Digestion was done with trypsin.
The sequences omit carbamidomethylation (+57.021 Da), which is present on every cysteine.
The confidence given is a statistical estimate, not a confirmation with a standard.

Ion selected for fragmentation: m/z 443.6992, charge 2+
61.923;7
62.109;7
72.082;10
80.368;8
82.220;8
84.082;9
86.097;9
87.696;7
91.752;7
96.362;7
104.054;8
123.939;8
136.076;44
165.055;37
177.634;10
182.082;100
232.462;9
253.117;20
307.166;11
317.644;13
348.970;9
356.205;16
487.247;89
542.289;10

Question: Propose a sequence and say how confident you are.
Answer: RGAAMM[Oxidation]AY
Estimated confidence: near certain, 98%

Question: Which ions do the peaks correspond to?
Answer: 104.054 [immonium M] | 136.076 [immonium Y] | 182.082 [y1] | 253.117 [y2] | 317.644 [b6++] | 356.205 [b4] | 487.247 [b5]

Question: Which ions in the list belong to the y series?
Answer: y1 and y2.

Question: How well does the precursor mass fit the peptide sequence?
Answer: Theoretical m/z 443.6991; mass error +0.2 ppm.